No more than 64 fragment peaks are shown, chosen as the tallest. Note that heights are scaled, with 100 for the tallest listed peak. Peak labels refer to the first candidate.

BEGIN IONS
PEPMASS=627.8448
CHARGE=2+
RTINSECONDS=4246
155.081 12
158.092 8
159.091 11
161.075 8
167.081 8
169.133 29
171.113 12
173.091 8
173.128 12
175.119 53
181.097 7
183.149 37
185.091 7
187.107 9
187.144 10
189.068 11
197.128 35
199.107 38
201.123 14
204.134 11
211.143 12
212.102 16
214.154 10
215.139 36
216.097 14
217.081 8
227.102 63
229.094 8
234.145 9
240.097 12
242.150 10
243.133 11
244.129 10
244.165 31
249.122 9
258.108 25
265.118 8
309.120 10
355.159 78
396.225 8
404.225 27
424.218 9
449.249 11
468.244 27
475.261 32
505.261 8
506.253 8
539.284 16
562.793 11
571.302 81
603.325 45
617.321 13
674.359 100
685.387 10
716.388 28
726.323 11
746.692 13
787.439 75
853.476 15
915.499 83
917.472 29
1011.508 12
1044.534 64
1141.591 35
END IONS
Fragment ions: y1-NH3 = 158.092, y1 = 175.119, a2 = 183.149, PE-CO internal = 199.107, b2 = 211.143, QL-CO internal = 214.154, PE internal = 227.102, EQ-H2O internal = 240.097, QL internal = 242.150, EQ internal = 258.108, PEQ internal = 355.159, y4 = 404.225, y9-H2O²⁺ = 449.249, b4 = 468.244, y5 = 475.261, PEQLA internal = 539.284, y11-NH3²⁺ = 562.793, y11²⁺ = 571.302, y6 = 603.325, y7 = 674.359, y8 = 787.439, y9 = 915.499, y10 = 1044.534, y11 = 1141.591
Proposed sequence: IPEQLAQAAGTR [almost certain, 99%]
Elemental formula: C53H91N17O18
Precursor mass error: +1.8 ppm
Matched intensity: 64%
Backbone bonds with an ion: 9 of 11
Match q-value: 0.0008
Measured neutral mass: 1253.675 Da

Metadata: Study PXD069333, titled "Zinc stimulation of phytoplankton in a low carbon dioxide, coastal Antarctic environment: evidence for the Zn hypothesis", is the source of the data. Shipboard incubation experiments with natural coastal Antarctic phytoplankton communities tested whether zinc, iron and vitamin B12 limit growth. Seawater was amended with iron, zinc, B12, combinations, or the iron chelator desferrioxamine B, and the biomass was analysed by metaproteomics to detect zinc and iron stress proteins. enzyme=trypsin. Note that the instrument was Orbitrap Fusion.